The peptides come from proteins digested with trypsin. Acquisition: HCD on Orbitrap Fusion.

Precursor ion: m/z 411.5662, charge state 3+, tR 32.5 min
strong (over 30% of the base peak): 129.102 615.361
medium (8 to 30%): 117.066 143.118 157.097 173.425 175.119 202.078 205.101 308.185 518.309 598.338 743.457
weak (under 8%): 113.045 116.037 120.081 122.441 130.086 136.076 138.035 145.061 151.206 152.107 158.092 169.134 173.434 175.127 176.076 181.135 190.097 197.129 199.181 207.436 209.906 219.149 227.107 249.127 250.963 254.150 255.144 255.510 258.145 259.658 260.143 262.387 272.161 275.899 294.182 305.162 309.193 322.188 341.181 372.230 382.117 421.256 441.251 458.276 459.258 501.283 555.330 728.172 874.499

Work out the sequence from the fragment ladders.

Since the precursor at m/z 411.5662 has charge 3+, its neutral mass is 1231.677 Da.

The y ions, taken from the C-terminus, build up from water plus a proton (19.018):
y1 175.119: +156.101 = R
y2 322.188: +147.069 = F
y3 421.256: +99.068 = V
y4 518.309: +97.053 = P
y5 615.361: +97.052 = P
y6 743.457: +128.096 = K
y7 874.499: +131.042 = M
Last y ion to MH+: 358.19 = unidentified residues

b ladder from the N-terminus, baseline proton = 1.007:
b2 145.061: +144.054 = possibly G + S
b3 258.145: +113.084 = L/I

b 258.145 plus y 874.499 differs from the neutral mass plus two protons by 101.05 = T

These steps get as far as {144.054}LTMKPPVFR, leaving the gaps open. Any L could be I.

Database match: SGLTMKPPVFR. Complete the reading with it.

- SG: calculated 144.053, observed 144.054
Calculated mass 1231.675 Da; observed 1231.677 Da.

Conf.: almost certain, 99%
Ion assignments:
- a2+, 117.07
- immonium F, 120.08
- b2+, 145.06
- y1-NH3+, 158.09
- int. PV-CO, 169.13
- y1+, 175.12
- int. PV, 197.13
- int. GLT-H2O, 254.15
- b3+, 258.15
- y4++, 259.66
- int. MK, 260.14
- int. GLT, 272.16
- int. PPV, 294.18
- y2-NH3+, 305.16
- y5++, 308.19
- y2+, 322.19
- b4-H2O+, 341.18
- y6++, 372.23
- y3+, 421.26
- int. PPVF, 441.25
- y4-NH3+, 501.28
- y4+, 518.31
- y5-NH3+, 598.34
- y5+, 615.36
- y6+, 743.46
- y7+, 874.50